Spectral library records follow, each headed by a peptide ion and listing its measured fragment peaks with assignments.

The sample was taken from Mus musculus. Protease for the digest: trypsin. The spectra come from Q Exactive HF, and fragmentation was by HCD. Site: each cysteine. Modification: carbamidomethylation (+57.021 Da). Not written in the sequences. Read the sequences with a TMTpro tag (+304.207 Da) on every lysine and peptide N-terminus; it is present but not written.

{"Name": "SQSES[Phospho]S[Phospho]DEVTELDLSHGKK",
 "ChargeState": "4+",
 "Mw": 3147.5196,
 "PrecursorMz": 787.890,
 "masses": [120.081, 136.062, 136.076, 175.119, 183.113, 212.601, 230.170, 231.098, 233.181, 245.077, 248.194, 254.077, 305.214, 323.225, 359.689, 359.906, 365.110, 383.120, 388.288, 392.246, 413.754, 418.299, 426.612, 434.257, 451.320, 457.211, 459.208, 470.825, 486.223, 495.228, 502.295, 508.343, 520.305, 538.353, 539.355, 545.752, 547.341, 550.745, 559.750, 564.403, 566.348, 580.364, 582.871, 589.327, 607.337, 608.738, 639.413, 696.929, 706.909, 718.369, 727.433, 736.381, 738.906, 745.443, 753.469, 755.896, 808.986, 817.990, 844.508, 868.513, 940.645, 989.451, 1118.489, 1217.558],
 "heights": [10, 13, 10, 14, 11, 50, 34, 13, 15, 8, 10, 12, 51, 34, 9, 8, 14, 22, 35, 22, 8, 10, 8, 12, 100, 8, 11, 32, 13, 19, 9, 8, 43, 11, 41, 8, 15, 14, 48, 24, 8, 8, 22, 15, 33, 11, 31, 20, 12, 24, 8, 40, 11, 8, 22, 9, 9, 12, 10, 20, 13, 10, 15, 8],
 "label": ["", "", "", "", "", "", "", "int. TE", "", "int. DE", "", "", "cleaved tag", "", "", "y4^3", "", "", "", "b1", "", "", "y6^3", "", "y1", "", "int. EVTE", "y3^2", "", "", "b2-H2O", "", "b2", "", "y4^2", "", "", "", "", "", "", "", "y5^2", "b3-H2O", "b3", "", "y6^2", "y7^2", "", "b4-H2O", "", "b4", "", "", "y8^2", "", "y9-H2O^2", "y9^2", "", "y10^2", "y3", "", "", ""]}
Confidence in the match: 90%